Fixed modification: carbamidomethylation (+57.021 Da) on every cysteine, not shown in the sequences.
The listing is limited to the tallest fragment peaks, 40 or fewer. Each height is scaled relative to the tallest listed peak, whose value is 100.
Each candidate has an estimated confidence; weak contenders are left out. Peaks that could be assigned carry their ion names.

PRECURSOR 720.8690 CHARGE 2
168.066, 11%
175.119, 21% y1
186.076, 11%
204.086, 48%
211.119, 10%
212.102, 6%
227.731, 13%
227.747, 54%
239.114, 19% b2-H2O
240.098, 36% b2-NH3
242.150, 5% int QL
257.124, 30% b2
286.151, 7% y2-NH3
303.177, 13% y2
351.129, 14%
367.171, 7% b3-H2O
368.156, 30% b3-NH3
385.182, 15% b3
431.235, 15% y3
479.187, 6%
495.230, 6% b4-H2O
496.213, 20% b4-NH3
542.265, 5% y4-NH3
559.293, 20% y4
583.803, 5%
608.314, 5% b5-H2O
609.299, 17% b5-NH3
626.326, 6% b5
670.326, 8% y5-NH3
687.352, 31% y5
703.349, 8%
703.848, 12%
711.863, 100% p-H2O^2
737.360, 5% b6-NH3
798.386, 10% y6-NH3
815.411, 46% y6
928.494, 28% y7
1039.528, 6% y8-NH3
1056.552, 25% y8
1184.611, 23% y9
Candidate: QQQQLQQQQQR 99%
Monoisotopic mass: 1439.7229 Da
Precursor mass error: +0.4 ppm

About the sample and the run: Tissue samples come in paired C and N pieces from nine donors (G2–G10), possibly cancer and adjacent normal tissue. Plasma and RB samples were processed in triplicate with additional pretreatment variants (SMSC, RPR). Enzymatic digestion was performed using trypsin. Ions fragmented via HCD.